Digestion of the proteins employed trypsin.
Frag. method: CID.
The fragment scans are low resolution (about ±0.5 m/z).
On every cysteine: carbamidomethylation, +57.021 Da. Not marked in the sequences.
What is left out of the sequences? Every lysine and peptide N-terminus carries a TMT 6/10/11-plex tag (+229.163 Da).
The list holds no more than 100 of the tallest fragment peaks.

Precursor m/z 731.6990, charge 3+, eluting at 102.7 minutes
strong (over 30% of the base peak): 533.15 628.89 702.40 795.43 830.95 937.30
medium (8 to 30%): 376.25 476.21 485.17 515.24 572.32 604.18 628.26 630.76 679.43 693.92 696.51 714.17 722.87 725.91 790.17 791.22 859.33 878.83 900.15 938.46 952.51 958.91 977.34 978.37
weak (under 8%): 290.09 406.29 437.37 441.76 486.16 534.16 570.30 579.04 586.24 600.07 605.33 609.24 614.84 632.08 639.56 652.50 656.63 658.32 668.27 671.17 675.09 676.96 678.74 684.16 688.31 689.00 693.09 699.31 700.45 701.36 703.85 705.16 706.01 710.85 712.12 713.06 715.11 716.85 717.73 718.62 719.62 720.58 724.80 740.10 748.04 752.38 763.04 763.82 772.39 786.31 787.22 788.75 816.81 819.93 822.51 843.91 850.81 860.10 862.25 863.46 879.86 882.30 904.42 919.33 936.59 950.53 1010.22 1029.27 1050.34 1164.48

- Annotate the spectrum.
  290.09 y2+
476.21 y3+
515.24 b8++ or y4-H2O+
533.15 y4+
534.16 y4+ isotope
572.32 b9++ or a4+
604.18 y5+
605.33 y5+ isotope
628.89 b10++
702.40 b11++
714.17 b5+
715.11 b5+ isotope
725.91 precursor-H2O+++
790.17 y6+
791.22 y6+ isotope
795.43 b12++
830.95 b13++
859.33 b14++ or y15-H2O++
882.30 b7+
937.30 y7+
938.46 y7+ isotope
952.51 b15++
1050.34 y8+
1164.48 y9+

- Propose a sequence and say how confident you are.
  NNAANPAFNLFWAGWDR
ID confidence: very high